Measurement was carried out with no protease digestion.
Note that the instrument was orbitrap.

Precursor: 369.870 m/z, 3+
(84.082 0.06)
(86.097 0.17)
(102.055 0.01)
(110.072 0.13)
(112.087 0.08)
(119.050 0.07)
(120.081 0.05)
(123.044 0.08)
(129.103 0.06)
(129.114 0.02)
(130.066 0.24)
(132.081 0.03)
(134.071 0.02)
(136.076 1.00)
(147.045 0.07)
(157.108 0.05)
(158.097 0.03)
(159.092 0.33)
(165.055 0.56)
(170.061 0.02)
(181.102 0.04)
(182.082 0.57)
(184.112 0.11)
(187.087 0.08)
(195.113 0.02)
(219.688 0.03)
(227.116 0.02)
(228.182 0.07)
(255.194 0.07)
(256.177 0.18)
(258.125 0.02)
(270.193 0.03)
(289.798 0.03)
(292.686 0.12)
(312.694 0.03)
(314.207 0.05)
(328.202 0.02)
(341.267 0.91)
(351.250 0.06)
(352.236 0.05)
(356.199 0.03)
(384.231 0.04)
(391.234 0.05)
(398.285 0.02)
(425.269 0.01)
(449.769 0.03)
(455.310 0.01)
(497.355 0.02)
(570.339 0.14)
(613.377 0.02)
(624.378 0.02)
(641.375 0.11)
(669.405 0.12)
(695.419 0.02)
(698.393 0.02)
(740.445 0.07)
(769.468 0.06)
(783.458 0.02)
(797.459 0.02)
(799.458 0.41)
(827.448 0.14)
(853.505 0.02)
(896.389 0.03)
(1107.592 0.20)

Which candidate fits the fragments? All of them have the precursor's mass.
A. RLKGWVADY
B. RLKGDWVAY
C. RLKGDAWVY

(C)

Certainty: very high
Peak labels:
  84.082 Imm-K-NH3
  86.097 Imm-L/I
  112.087 Imm-R-NH3
  129.114 a1+
  136.076 Imm-Y
  159.092 Imm-W
  182.082 y1+
  270.193 b2+
  398.285 b3+
  455.310 b4+
  570.339 b5+
  613.377 a6+
  641.375 b6+
  799.458 a7+
  827.448 b7+
  1107.592 precursor+